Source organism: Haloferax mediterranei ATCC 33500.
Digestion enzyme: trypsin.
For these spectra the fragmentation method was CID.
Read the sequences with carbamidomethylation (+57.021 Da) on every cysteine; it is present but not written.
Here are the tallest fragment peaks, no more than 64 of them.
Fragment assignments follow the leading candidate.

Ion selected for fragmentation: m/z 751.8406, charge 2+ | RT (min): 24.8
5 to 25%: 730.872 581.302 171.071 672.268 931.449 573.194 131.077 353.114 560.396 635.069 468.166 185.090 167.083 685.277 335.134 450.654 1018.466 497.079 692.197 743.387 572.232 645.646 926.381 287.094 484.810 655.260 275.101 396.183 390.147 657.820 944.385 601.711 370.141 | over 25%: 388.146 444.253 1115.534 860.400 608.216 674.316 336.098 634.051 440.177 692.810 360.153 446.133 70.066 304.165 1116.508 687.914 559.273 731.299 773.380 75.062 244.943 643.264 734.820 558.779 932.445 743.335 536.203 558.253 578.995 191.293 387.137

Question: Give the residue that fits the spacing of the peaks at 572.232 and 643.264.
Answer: The observed gap, 71.032, agrees with the residue mass of alanine (A), 71.037.

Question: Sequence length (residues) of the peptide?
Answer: Residue count: 15.

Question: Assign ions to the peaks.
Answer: y4 at 444.253, y5 at 559.273, y6 at 674.316, y7 at 773.380, y8 at 860.400, y9 at 931.449, y10 at 1018.466, y11 at 1115.534, b4 at 388.146, b6 at 572.232, b7 at 643.264, b10 at 944.385, y14-NH3²⁺ at 692.810, b4-H2O at 370.141, b5-NH3 at 468.166, b10-H2O at 926.381, a4 at 360.153, precursor-NH3²⁺ at 743.335, P immonium at 70.066

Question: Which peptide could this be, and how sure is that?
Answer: TGDNPSASVDDPATR
Chance of being right: 99%

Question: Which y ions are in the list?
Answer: y4, y5, y6, y7, y8, y9, y10 and y11.

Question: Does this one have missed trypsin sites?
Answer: There are none.